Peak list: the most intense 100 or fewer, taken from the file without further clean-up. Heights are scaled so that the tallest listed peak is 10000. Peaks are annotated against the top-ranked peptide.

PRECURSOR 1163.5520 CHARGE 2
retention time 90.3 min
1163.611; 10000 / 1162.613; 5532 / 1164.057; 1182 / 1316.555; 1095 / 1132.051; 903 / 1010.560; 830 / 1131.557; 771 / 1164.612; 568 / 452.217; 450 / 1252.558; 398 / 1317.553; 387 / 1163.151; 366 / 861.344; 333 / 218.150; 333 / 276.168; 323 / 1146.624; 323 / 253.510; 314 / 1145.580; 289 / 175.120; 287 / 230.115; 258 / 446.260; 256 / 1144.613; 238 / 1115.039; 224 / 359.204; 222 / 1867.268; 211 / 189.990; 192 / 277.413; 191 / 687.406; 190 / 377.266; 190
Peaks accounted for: y2 = 218.150, y4 = 446.260, y7 = 687.406, y10 = 1010.560, b7 = 861.344, b12 = 1316.555, parent-CH4SO++ = 1131.557, int(PPEGA) = 452.217, parent-CH4SO++ 13C = 1132.051, b12 13C = 1317.553
Call: [+42.0106]-M[+15.9949]ERGEEAPTEGAPPEGALVEAK
Posterior probability: 60%
Observed mass: 2325.089 Da

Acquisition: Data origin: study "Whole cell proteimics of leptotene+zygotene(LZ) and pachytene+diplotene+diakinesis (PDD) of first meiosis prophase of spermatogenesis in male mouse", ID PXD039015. The sample was obtained from Mus musculus. Proteins were subjected to digestion with trypsin. The measurements used Q Exactive Plus as the mass spectrometer and HCD for fragmentation.